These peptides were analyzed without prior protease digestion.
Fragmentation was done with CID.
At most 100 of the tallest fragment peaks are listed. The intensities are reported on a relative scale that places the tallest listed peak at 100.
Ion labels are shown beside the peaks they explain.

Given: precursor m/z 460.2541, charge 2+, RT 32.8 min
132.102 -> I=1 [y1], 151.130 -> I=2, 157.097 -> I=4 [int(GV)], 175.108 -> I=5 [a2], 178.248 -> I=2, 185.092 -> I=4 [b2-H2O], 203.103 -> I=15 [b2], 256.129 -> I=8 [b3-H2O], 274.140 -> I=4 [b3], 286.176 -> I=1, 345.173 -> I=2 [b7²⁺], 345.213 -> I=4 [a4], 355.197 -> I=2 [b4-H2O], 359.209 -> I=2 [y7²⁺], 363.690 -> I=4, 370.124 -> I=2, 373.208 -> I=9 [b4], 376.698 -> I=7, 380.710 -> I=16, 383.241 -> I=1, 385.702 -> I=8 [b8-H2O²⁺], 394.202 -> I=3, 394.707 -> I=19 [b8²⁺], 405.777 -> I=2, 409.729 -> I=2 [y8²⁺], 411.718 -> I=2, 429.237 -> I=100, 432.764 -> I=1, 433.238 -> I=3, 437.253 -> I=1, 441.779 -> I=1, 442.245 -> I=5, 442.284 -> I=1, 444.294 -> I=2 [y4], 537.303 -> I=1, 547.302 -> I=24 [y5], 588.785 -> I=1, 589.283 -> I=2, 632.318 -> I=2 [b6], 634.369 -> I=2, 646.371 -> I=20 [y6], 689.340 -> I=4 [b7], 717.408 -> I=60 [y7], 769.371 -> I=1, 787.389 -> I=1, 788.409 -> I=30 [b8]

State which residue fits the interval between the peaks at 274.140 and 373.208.
For a gap of 99.068, the match is valine (V), with residue mass 99.068.

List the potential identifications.
  TTAVCRGVL [very high]

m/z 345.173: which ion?
The peak at m/z 345.173 comes from b7²⁺, that is, the first 7 residues (TTAVCRG), charge 2+.

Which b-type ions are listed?
b2, b3, b4, b6, b7 and b8.

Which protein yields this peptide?
Alpha-1B-glycoprotein (A1BG, P04217), residues 135 to 143.

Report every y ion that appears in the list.
y1, y4, y5, y6, y7 and y8.